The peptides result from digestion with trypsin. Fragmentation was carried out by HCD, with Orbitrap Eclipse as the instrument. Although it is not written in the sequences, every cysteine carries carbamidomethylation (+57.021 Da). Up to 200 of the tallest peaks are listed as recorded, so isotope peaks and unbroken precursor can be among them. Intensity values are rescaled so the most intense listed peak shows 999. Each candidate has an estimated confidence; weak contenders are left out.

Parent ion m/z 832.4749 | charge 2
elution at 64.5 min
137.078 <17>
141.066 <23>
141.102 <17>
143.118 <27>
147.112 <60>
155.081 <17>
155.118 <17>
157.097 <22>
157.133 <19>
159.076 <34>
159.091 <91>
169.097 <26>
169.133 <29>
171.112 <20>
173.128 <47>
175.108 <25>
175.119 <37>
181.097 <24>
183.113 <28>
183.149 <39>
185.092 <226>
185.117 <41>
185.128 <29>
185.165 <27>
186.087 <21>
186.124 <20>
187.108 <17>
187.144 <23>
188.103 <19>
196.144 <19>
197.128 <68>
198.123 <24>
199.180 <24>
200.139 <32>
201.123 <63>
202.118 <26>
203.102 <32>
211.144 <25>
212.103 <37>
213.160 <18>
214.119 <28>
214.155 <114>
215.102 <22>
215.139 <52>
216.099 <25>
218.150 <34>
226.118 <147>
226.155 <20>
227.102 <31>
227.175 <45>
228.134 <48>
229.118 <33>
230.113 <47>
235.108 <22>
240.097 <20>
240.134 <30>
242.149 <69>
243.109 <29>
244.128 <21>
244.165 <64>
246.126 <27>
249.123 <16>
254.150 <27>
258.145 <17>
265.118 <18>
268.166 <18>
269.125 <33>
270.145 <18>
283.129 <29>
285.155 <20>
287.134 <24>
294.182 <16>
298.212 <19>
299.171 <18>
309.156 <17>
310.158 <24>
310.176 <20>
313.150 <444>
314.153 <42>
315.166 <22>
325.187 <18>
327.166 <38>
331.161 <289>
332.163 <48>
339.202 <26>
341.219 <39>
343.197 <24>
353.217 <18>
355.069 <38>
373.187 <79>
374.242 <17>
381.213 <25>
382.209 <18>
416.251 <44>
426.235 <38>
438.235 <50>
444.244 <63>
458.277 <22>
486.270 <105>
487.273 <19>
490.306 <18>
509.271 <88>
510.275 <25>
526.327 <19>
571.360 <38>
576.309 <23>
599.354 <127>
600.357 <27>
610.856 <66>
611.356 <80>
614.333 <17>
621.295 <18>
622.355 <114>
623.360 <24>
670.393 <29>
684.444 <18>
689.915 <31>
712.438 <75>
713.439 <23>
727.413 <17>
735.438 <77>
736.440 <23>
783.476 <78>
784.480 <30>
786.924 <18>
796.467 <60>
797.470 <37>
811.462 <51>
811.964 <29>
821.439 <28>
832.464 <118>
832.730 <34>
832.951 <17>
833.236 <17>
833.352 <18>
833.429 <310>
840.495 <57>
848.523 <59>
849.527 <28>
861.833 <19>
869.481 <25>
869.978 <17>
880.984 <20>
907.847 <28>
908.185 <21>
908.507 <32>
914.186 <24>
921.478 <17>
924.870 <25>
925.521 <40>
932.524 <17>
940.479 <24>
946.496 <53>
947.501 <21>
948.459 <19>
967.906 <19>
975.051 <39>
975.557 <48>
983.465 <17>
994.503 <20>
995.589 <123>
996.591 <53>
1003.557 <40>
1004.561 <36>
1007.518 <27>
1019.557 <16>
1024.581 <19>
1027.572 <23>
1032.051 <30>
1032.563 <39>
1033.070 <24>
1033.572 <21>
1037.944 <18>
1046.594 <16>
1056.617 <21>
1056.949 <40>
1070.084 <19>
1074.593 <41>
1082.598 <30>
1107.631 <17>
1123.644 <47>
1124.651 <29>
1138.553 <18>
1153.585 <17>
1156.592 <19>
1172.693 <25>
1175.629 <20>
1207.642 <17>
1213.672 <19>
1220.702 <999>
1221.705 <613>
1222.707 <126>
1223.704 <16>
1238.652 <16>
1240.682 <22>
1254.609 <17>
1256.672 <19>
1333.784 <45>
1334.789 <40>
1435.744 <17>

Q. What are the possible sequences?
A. TTQIPQFLLLAGYAK 0.99

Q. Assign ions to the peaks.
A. 1220.702 y(11); 1221.705 y(11) isotope; 313.150 b(3)-H2O; 331.161 b(3); 185.092 b(2)-H2O; 226.118 internal PQ; 599.354 internal PQFLL; 1222.707 y(11) 2nd isotope; 995.589 y(9); 622.355 y(6); 214.155 internal QI-CO; 486.270 internal IPQF; 509.271 y(5); 611.356 y(11)^2+ isotope; 373.187 internal PQF; 735.438 y(7); 712.438 internal PQFLLL; 242.149 internal QI; 610.856 y(11)^2+; 444.244 b(4); 201.123 y(2)-NH3; 147.112 y(1); 848.523 y(8); 996.591 y(9) isotope; 438.235 y(4); 332.163 b(3) isotope; 1123.644 y(10); 230.113 internal TQ; 1333.784 y(12); 227.175 internal LL; 416.251 y(8)-NH3^2+; 314.153 b(3)-H2O isotope; 1334.789 y(12) isotope; 183.149 internal IP-CO; 426.235 b(4)-H2O; 212.103 internal TQ-H2O; 218.150 y(2); 200.139 y(2)-H2O; 203.102 b(2); 1124.651 y(10) isotope; 185.128 internal LA; 849.527 y(8) isotope; 600.357 internal PQFLL isotope; 202.118 internal TQ-CO; 339.202 internal QIP; 175.108 a(2); 211.144 internal IP; 510.275 y(5) isotope; 381.213 y(3); 199.180 internal LL-CO; 623.360 y(6) isotope; 198.123 internal PQ-CO; 343.197 internal TQI; 713.439 internal PQFLLL isotope; 736.440 y(7) isotope; 235.108 internal YA; 157.133 internal LA-CO; 487.273 internal IPQF isotope; 298.212 internal LLA; 1024.581 b(9)-H2O; 325.187 internal TQI-H2O; 374.242 internal FLL; 1223.704 y(11) 3rd isotope